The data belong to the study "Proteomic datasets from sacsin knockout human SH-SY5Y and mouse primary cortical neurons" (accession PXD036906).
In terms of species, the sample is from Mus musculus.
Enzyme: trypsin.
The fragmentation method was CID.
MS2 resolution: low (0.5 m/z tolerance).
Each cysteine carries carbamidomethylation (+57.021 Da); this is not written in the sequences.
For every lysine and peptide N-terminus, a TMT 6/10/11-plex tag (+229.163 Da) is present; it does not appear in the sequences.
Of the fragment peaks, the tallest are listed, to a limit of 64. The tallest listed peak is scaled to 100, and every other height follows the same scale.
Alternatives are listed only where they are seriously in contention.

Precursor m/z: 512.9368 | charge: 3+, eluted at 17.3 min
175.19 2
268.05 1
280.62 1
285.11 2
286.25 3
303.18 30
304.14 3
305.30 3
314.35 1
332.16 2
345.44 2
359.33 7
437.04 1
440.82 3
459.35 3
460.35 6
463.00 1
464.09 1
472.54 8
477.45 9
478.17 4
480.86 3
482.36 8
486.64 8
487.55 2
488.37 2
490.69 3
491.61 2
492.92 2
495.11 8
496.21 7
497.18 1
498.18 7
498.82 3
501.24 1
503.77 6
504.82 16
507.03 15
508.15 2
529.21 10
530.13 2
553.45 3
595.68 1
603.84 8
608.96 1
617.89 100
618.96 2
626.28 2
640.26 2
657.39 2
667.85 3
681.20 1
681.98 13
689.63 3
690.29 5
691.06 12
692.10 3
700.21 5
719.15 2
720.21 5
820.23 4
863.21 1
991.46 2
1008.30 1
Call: TRTEYQPEQR (confidence 99%)
PTMs: only the fixed ones; Chemical formula: C62[13C]4H106N19[15N]O22; Calculated mass: 1535.7895 Da; Precursor error: -0.6 ppm; Explained intensity: 56%; Protein: Neuronal vesicle trafficking-associated protein 2 (Nsg2, P47759); Protein positions: 48-57; Precursor neutral mass: 1535.789 Da; Order taken from the database: R2-E4
Ions assigned: b8++ at 617.89 | y2 or a1 at 303.18 | b6++ at 504.82 | p-H2O+++ at 507.03 | b9++ at 681.98 | y4 at 529.21 | y9++ at 603.84 | b4++ at 359.33 | y6 at 820.23 | b7++ at 553.45 | b5++ at 440.82 | a2 at 459.35 | y4 M+1 at 530.13